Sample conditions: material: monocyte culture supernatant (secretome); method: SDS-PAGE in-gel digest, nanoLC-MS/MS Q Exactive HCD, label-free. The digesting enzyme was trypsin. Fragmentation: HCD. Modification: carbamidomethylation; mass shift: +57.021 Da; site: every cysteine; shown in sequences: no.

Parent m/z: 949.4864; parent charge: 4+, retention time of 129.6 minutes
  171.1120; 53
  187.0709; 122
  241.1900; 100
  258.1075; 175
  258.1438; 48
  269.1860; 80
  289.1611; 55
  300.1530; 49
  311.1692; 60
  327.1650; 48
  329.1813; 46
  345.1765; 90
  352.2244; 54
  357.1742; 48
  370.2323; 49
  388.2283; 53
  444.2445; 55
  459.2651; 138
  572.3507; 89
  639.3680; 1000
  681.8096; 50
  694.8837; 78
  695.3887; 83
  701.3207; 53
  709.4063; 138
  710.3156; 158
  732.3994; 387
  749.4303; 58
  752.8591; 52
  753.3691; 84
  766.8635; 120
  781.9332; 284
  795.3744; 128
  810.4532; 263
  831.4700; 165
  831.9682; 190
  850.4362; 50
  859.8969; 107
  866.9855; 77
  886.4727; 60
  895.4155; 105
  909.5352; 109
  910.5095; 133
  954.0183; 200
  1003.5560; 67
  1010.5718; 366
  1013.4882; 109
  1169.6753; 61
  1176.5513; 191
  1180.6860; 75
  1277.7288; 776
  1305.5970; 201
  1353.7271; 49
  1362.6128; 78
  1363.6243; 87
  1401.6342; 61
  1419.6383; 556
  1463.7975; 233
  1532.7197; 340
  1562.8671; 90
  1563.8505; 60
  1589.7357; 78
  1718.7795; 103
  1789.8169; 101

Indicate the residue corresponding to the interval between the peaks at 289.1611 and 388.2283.
The gap is 99.0672, which matches valine (V), residue mass 99.0684.

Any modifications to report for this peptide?
Yes, it bears acetylation on the N-terminus.

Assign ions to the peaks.
289.16 -> y2; 388.23 -> y3; 459.27 -> y4; 572.35 -> y5; 709.41 -> y6; 810.45 -> y7; 909.54 -> y8; 1010.57 -> y9; 1180.69 -> y11; 1277.73 -> y12; 639.37 -> y12++; 1463.80 -> y14; 732.40 -> y14++; 1562.87 -> y15; 781.93 -> y15++; 831.47 -> y16++; 866.99 -> y17++; 910.51 -> y18++; 954.02 -> y19++; 1003.56 -> y20++; 269.19 -> b2; 370.23 -> b3; 850.44 -> b7; 1013.49 -> b8; 1176.55 -> b9; 1305.60 -> b10; 1362.61 -> b11; 681.81 -> b11++; 1419.64 -> b12; 710.32 -> b12++; 1532.72 -> b13; 766.86 -> b13++; 1589.74 -> b14; 795.37 -> b14++; 1718.78 -> b15; 859.90 -> b15++; 1789.82 -> b16; 895.42 -> b16++; 694.88 -> y13-H2O++; 352.22 -> b3-H2O; 1401.63 -> b12-H2O; 701.32 -> b12-H2O++; 241.19 -> a2; 171.11 -> GI internal; 187.07 -> EG internal; 258.11 -> GEA internal; 258.14 -> AVS internal; 300.15 -> IGE internal; 345.18 -> AVSS internal; 357.17 -> EGGI internal; 695.39 -> y13-H2O++ 13C; 831.97 -> y16++ 13C; 1363.62 -> b11 13C

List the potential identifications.
[Acetyl]-ILTVEDHYYEGGIGEAVSSAVVGEPGITVTHLAVNR
Conf.: very high, 99%